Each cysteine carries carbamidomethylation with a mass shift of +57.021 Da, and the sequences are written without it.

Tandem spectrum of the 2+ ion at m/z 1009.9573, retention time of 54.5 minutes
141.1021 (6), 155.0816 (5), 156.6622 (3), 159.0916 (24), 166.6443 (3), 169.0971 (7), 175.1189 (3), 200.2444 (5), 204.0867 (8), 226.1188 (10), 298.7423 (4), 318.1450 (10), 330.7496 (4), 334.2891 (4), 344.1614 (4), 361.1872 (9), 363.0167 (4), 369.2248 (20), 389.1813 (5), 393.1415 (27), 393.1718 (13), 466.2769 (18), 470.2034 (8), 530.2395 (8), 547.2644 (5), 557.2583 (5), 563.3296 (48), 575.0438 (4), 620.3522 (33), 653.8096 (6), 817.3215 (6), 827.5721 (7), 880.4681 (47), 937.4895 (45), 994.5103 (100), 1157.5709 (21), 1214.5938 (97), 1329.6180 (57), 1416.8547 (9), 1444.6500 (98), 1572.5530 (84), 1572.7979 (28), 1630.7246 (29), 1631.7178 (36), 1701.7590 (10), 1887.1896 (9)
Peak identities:
| m/z | ion |
|---|---|
| 175.1189 | y1 |
| 369.2248 | y3 |
| 466.2769 | y4 |
| 563.3296 | y5 |
| 620.3522 | y6 |
| 880.4681 | y8 |
| 937.4895 | y9 |
| 994.5103 | y10 |
| 1157.5709 | y11 |
| 1214.5938 | y12 |
| 1329.6180 | y13 |
| 1444.6500 | y14 |
| 1630.7246 | y15 |
| 1701.7590 | y16 |
| 318.1450 | b3 |
| 389.1813 | b4 |
| 361.1872 | a4 |
| 141.1021 | int PA-CO |
| 155.0816 | int GP |
| 169.0971 | int PA |
| 226.1188 | int GPA |
| 393.1415 | int DGYG |
| 470.2034 | int PAWD |
| 159.0916 | immonium W |
| 1631.7178 | y15 iso1 |
Rank 1: YGPAWDDGYGGPYGPPPPR (99%)
Formula: C95H123N23O27; Precursor error: +2.1 ppm; Share of listed intensity explained: 78%; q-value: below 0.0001; From protein: Putative rna binding motif protein 4,lark (G4V7B4); Protein's organism: Schistosoma mansoni; Measured neutral mass: 2017.900 Da; Order not shown by the fragments: Y1-P3, P12-Y13

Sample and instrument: Species: Schistosoma mansoni. enzyme=trypsin.